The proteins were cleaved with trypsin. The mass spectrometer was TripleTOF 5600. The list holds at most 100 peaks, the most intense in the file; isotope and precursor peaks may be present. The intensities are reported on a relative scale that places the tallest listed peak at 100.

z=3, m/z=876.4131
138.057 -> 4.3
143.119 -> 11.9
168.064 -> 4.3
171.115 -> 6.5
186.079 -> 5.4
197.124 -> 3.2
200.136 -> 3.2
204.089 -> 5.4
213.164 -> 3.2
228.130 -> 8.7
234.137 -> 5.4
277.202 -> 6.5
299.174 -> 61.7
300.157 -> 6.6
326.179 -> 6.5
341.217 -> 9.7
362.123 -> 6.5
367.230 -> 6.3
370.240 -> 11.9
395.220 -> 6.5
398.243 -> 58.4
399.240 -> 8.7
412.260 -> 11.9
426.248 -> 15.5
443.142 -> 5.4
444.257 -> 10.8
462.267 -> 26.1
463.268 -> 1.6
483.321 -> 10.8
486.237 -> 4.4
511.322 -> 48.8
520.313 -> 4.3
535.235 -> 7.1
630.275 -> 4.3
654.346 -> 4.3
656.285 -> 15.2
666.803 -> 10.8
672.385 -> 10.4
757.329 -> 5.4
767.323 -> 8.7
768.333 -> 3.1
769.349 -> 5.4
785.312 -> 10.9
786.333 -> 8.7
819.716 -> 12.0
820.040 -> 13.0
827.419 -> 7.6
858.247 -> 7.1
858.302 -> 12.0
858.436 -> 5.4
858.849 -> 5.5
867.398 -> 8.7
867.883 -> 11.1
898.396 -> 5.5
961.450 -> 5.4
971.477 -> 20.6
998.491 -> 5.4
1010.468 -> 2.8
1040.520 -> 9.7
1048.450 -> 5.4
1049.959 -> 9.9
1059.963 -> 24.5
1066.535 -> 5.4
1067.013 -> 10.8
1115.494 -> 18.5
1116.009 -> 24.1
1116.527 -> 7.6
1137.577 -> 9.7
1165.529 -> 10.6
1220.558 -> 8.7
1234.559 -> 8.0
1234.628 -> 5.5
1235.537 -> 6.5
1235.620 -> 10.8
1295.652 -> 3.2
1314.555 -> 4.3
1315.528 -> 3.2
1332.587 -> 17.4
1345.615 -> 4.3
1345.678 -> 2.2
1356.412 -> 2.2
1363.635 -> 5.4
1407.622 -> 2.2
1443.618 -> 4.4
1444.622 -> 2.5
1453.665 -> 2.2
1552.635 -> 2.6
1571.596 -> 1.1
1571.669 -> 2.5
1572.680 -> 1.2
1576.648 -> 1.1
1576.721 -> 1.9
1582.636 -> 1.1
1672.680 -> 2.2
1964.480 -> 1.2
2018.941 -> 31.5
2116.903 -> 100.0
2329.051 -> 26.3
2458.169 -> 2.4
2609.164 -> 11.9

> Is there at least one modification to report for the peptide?
Yes, the peptide carries phosphorylation on S15.

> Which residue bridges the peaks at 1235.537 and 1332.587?
For a gap of 97.050, the match is proline (P), with residue mass 97.053.

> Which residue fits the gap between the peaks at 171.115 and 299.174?
The difference is 128.059, which corresponds to glutamine (Q), residue mass 128.059.

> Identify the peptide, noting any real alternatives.
1) AVQVLPVESQDEPPS[Phospho]PSDHSTLSK (0.98)

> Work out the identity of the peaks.
143.119  a2
171.115  b2
299.174  b3
341.217  int QVL
398.243  b4
486.237  y9(2+)
511.322  b5
654.346  y6-H2O
656.285  int PVESQD
666.803  y12(2+)
819.716  y22(3+)
961.450  y18-H3PO4(2+)
971.477  y9
1040.520  y10-H3PO4
1049.959  y19-H2O(2+)
1115.494  y20(2+)
1137.577  y11-H3PO4
1220.558  y22-NH3(2+)
1234.628  y12-H3PO4
1235.537  y11
1295.652  b12
1314.555  y12-H2O
1332.587  y12
1363.635  y13-H3PO4
1443.618  y13-H2O
1444.622  y13-H2O+i
1576.648  y14
2018.941  y19-H3PO4
2116.903  y19
2329.051  y21
2458.169  y23-H3PO4